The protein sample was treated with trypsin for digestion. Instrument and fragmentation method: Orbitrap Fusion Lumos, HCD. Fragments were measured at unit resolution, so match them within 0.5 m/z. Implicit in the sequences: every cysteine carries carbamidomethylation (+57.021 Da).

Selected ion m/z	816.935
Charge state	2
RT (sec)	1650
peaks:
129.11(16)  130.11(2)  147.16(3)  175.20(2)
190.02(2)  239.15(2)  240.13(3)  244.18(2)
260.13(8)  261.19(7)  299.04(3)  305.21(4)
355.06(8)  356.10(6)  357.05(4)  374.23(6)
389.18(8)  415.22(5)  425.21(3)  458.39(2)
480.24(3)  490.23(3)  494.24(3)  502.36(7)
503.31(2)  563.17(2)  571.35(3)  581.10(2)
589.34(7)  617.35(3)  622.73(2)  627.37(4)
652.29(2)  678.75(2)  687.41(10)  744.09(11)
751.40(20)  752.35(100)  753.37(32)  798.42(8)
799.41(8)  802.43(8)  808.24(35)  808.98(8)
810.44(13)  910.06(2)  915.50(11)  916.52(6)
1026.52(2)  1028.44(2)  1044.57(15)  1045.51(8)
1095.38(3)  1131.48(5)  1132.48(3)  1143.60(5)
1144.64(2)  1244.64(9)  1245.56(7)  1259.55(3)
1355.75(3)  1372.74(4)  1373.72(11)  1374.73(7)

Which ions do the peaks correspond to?
129.11 is y1-H2O; 147.16 is y1; 244.18 is y2-NH3; 260.13 is b2; 261.19 is y2; 374.23 is y3; 389.18 is b3; 458.39 is y8^2; 490.23 is b4; 502.36 is y4; 503.31 is y4 isotope; 571.35 is b5-H2O; 589.34 is b5; 617.35 is y5; 687.41 is y12^2; 744.09 is b13^2; 751.40 is y13^2; 808.24 is precursor-H2O^2; 915.50 is y8; 916.52 is y8 isotope; 1026.52 is y9-H2O; 1044.57 is y9; 1045.51 is y9 isotope; 1131.48 is b10; 1132.48 is b10 isotope; 1143.60 is y10; 1144.64 is y10 isotope; 1244.64 is y11; 1245.56 is y11 isotope; 1259.55 is b11; 1372.74 is b12; 1373.72 is y12; 1374.73 is y12 isotope

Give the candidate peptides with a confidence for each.
  MKETVEGLQDKLNK (prob. 99%)

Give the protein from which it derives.
CAP-Gly domain-containing linker protein 2 (Clip2, Q9Z0H8), residues 822 to 835; it is shared, with other genes numbering 1.